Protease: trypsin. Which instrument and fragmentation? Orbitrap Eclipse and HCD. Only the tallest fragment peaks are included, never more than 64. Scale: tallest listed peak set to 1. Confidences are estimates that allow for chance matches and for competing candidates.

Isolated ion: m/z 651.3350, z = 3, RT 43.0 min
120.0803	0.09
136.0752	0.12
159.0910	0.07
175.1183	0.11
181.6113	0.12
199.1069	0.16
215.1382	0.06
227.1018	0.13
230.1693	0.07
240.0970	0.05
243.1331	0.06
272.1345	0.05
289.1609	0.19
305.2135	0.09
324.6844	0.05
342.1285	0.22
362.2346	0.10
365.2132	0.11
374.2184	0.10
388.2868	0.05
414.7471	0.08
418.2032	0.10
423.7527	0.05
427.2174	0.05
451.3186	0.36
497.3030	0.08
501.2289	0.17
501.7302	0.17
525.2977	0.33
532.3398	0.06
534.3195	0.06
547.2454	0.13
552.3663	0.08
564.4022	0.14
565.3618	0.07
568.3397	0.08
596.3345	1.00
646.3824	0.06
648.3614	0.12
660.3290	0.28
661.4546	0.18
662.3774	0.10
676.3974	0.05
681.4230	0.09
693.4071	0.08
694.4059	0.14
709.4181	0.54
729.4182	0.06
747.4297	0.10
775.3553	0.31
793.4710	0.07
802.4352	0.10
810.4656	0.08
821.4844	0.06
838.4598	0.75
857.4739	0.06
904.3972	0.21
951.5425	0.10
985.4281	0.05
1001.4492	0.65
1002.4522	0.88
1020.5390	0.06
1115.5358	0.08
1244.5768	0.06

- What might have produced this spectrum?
  (tmtpro)-GYAIELPEDIEENR
Estimated confidence: confident

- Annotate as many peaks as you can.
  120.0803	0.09 unassigned
136.0752	0.12 imm. Y
159.0910	0.07 unassigned
175.1183	0.11 y1
181.6113	0.12 unassigned
199.1069	0.16 internal PE-CO
215.1382	0.06 internal IE-CO
227.1018	0.13 internal PE
230.1693	0.07 unassigned
240.0970	0.05 unassigned
243.1331	0.06 internal IE
272.1345	0.05 y2-NH3
289.1609	0.19 y2
305.2135	0.09 cleaved tag
324.6844	0.05 unassigned
342.1285	0.22 internal PED
362.2346	0.10 b1
365.2132	0.11 unassigned
374.2184	0.10 unassigned
388.2868	0.05 unassigned
414.7471	0.08 unassigned
418.2032	0.10 y3
423.7527	0.05 unassigned
427.2174	0.05 unassigned
451.3186	0.36 unassigned
497.3030	0.08 a2
501.2289	0.17 y8++
501.7302	0.17 y8++ M+1
525.2977	0.33 b2
532.3398	0.06 unassigned
534.3195	0.06 unassigned
547.2454	0.13 y4
552.3663	0.08 unassigned
564.4022	0.14 unassigned
565.3618	0.07 unassigned
568.3397	0.08 a3
596.3345	1.00 b3
646.3824	0.06 unassigned
648.3614	0.12 unassigned
660.3290	0.28 y5
661.4546	0.18 unassigned
662.3774	0.10 unassigned
676.3974	0.05 unassigned
681.4230	0.09 a4
693.4071	0.08 unassigned
694.4059	0.14 unassigned
709.4181	0.54 b4
729.4182	0.06 unassigned
747.4297	0.10 unassigned
775.3553	0.31 y6
793.4710	0.07 unassigned
802.4352	0.10 unassigned
810.4656	0.08 a5
821.4844	0.06 unassigned
838.4598	0.75 b5
857.4739	0.06 unassigned
904.3972	0.21 y7
951.5425	0.10 b6
985.4281	0.05 unassigned
1001.4492	0.65 y8
1002.4522	0.88 unassigned
1020.5390	0.06 unassigned
1115.5358	0.08 unassigned
1244.5768	0.06 unassigned

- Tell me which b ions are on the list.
  b1, b2, b3, b4, b5 and b6.